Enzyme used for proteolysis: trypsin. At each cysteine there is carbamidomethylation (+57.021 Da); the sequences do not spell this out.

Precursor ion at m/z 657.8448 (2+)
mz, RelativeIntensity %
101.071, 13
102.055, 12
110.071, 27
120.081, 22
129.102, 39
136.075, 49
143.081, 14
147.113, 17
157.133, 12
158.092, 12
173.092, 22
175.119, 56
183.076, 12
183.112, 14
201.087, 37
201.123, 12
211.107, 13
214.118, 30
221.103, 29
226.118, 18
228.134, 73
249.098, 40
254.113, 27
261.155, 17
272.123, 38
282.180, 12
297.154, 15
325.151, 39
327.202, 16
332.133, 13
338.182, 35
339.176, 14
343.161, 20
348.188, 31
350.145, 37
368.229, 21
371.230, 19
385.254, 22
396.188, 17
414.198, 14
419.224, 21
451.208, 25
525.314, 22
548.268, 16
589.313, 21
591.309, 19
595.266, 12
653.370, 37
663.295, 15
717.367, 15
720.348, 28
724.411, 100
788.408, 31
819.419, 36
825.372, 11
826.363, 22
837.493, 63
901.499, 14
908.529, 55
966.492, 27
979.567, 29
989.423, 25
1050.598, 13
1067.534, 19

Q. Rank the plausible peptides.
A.
1. EAAAALAQGM[Oxidation]PLR - 99%

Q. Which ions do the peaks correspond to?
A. 101.071 is immonium Q; 102.055 is a(1); 158.092 is y(1)-17; 173.092 is a(2); 175.119 is y(1); 183.076 is b(2)-18; 201.087 is b(2); 214.118 is int AAA; 254.113 is b(3)-18; 272.123 is b(3); 325.151 is b(4)-18; 327.202 is int AAAL; 343.161 is b(4); 368.229 is y(3)-17; 385.254 is y(3); 396.188 is b(5)-18; 414.198 is b(5); 525.314 is y(5)-64; 589.313 is y(5); 653.370 is y(6)-64; 717.367 is y(6); 724.411 is y(7)-64; 788.408 is y(7); 837.493 is y(8)-64; 901.499 is y(8); 908.529 is y(9)-64; 979.567 is y(10)-64; 1050.598 is y(11)-64